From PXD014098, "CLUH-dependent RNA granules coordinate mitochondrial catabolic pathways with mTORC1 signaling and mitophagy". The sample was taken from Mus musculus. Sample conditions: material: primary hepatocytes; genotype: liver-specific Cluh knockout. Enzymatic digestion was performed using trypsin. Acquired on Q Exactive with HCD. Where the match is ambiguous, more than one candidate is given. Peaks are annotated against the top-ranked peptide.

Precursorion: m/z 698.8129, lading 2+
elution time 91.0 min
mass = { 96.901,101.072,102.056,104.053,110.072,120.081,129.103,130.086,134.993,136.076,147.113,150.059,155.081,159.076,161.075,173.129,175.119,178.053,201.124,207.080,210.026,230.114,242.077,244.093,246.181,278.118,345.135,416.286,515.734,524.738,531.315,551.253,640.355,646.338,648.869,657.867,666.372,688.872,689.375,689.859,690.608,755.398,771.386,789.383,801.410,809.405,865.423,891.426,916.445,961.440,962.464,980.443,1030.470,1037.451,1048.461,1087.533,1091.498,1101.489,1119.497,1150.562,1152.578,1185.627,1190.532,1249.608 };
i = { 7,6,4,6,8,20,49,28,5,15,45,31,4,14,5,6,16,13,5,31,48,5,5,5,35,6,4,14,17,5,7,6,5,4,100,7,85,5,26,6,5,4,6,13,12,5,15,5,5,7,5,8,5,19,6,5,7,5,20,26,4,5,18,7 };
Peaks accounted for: 150.059 [y1], 207.080 [y2], 278.118 [y3], 244.093 [b2], 789.383 [b6], 961.440 [b8], 1048.461 [b9], 524.738 [b9²⁺], 1119.497 [b10], 1190.532 [b11], 771.386 [b6-H2O], 1030.470 [b9-H2O], 515.734 [b9-H2O²⁺], 1101.489 [b10-H2O], 551.253 [b10-H2O²⁺], 102.056 [a1], 345.135 [a3], 230.114 [int. SAA], 104.053 [imm(M)], 120.081 [imm(F)]
Possible identities:
* ENERFLGDSAAGM (confident)
Mass error: +1.7 ppm; Share of listed intensity explained: 24%; Protein match: Hypoxia up-regulated protein 1 (Hyou1, Q9JKR6); Protein positions: 76-88; Taxon: Mus musculus; Neutral mass: 1395.611 Da; Stretches of unproven order: E1-N2, E3-L6, G7-D8